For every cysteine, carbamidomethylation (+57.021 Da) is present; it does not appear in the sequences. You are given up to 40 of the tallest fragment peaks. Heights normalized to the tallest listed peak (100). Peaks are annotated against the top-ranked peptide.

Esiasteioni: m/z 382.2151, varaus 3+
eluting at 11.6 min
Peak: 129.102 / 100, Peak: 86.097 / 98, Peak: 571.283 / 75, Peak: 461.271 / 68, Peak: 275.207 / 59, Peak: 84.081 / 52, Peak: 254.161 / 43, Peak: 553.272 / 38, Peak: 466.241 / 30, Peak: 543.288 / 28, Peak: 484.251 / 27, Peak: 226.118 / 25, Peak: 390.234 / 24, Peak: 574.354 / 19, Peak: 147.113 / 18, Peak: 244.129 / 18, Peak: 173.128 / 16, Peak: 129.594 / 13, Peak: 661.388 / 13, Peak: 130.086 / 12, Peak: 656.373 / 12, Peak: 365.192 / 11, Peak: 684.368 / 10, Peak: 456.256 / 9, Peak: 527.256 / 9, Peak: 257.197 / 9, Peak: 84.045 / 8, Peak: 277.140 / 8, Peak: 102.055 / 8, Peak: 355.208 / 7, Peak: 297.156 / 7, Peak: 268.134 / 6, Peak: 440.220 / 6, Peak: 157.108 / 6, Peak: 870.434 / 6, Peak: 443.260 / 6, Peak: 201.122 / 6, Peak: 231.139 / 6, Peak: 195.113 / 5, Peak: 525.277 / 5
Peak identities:
immonium E-H2O: 84.05
immonium K-NH3: 84.08
immonium L/I: 86.10
immonium E: 102.06
y1-H2O+: 129.10
y2-NH3++: 129.59
y1-NH3+: 130.09
y1+: 147.11
internal SL-CO: 173.13
internal SL: 201.12
y4++: 231.14
internal DK: 244.13
b2+: 254.16
y2-H2O+: 257.20
y2+: 275.21
b5-H2O++: 277.14
a3+: 355.21
b3-H2O+: 365.19
y3+: 390.23
y4-H2O+: 443.26
a4+: 456.26
y4+: 461.27
b4-H2O+: 466.24
b4+: 484.25
a5+: 543.29
b5-H2O+: 553.27
b5+: 571.28
y5+: 574.35
a6+: 656.37
y6+: 661.39
b6+: 684.37
b8+: 870.43
Possible sequences:
* RPETSLADKK - 99%
Mods: none
Intensity explained: 92%
Protein match: SHSP domain-containing protein (MEDL_36713, A0A8S3SYN5)
Protein positions: 54-63
Organism: Mytilus edulis
Precursor neutral mass: 1143.623 Da

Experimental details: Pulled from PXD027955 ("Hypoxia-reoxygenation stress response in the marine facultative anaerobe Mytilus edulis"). The specimen is from Mytilus edulis. Sample conditions: material: digestive gland mitochondria; extract: phosphoprotein enrichment; treatment: hypoxia-reoxygenation (10 min anoxia, 15 min reoxygenation). The protease used was trypsin. Instrument for these spectra: Q Exactive.